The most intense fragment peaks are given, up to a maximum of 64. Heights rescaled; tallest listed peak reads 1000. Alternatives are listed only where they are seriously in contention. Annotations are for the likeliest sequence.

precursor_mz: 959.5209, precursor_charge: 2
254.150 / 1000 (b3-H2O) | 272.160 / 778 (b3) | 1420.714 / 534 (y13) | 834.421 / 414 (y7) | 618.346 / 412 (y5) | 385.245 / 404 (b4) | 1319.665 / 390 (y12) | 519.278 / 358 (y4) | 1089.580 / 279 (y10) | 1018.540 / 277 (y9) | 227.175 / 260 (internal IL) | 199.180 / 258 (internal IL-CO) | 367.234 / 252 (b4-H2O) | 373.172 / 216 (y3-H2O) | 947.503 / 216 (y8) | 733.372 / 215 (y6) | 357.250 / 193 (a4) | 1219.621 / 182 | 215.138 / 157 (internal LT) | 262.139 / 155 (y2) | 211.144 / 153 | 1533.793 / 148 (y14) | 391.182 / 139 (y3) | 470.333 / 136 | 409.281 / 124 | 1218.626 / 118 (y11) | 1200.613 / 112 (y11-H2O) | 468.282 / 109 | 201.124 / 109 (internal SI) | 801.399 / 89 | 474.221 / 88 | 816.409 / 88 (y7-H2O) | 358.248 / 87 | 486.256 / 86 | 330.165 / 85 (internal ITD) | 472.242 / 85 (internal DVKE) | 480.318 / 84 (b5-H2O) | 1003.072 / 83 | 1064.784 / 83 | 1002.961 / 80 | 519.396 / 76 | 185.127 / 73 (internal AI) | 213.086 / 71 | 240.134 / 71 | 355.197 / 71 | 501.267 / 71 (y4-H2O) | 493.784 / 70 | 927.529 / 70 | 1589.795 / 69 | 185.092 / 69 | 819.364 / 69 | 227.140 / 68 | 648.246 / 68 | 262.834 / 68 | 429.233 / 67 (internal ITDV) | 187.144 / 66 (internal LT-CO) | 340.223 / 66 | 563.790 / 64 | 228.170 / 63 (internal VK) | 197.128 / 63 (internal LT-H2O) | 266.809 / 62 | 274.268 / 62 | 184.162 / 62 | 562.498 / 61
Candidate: ASILLTTEAAITDVKEDK
Estimated confidence: confident
Calculated monoisotopic mass: 1917.0306 Da; Explained intensity: 76%; Backbone bonds with an ion: 14 of 17; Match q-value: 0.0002; Protein match: Chaperonin GroEL (groEL, Q8KF02); Residues: 512-529; Taxon: Chlorobaculum tepidum; Neutral mass: 1917.027 Da; Residues whose order the peaks leave open: A1-I3, D17-K18

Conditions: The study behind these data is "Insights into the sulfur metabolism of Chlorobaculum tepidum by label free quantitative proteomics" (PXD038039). Material from Chlorobaculum tepidum TLS was analysed. Conditions of this sample: material: whole cell lysate; time: 20 hours post incubation. Peptides were produced with trypsin as the protease. Frag. method: HCD.